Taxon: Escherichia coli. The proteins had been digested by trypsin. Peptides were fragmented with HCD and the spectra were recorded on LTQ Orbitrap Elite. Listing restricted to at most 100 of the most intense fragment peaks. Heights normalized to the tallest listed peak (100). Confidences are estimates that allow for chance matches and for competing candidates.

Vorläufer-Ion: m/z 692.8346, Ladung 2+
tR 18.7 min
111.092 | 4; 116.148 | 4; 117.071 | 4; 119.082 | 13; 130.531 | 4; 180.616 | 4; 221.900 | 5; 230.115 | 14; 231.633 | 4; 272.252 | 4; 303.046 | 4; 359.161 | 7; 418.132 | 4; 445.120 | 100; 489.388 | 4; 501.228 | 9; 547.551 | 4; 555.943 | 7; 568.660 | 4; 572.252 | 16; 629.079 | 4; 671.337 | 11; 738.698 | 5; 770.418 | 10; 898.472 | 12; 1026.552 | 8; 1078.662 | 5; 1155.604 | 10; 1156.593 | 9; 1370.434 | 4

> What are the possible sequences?
TQEQQVVAAC[Carbamidomethyl]DK[Label:13C(6)15N(2)]
Confidence: 0.99
Other possibilities: n/a

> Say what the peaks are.
  501.228 y4
  572.252 y5
  671.337 y6
  770.418 y7
  898.472 y8
  230.115 b2
  359.161 b3